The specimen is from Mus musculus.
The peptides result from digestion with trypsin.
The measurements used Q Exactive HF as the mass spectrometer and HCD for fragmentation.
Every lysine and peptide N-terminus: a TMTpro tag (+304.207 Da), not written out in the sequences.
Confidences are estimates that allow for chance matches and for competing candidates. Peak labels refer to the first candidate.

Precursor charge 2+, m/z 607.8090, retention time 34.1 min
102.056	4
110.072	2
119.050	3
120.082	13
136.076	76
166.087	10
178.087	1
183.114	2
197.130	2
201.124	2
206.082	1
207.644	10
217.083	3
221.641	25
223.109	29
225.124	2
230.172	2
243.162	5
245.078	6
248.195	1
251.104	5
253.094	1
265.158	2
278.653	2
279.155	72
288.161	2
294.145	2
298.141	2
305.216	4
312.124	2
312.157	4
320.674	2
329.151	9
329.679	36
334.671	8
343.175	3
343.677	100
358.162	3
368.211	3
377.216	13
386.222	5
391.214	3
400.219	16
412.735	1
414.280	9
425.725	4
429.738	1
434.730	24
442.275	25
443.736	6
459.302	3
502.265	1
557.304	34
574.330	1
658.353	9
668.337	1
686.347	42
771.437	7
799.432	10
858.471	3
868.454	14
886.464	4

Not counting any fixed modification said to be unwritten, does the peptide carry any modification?
No.

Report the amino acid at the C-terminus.
Residue: phenylalanine (F).

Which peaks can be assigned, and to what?
102.06: imm E; 110.07: imm H; 120.08: imm F; 136.08: imm Y; 166.09: y1; 183.11: internal-LS-H2O; 201.12: internal-LS; 217.08: internal-DE-CO; 223.11: internal-SY-CO; 245.08: internal-DE; 251.10: internal-SY; 305.22: cleaved tag; 329.15: y2; 358.16: internal-DEL; 391.21: b4-H2O²⁺; 400.22: b4²⁺; 414.28: a1; 434.73: b5-H2O²⁺; 442.28: b1; 443.74: b5²⁺; 557.30: b2; 658.35: a3; 668.34: b3-H2O; 686.35: b3; 771.44: a4; 799.43: b4; 858.47: a5; 868.45: b5-H2O; 886.46: b5

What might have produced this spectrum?
1. HDELSYF	secure, 99%

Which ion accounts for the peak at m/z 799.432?
Peak at m/z 799.432, assigned b4: the first 4 residues (HDEL), charge 1+.

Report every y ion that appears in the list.
y1 and y2.

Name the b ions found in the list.
b1, b2, b3, b4 and b5.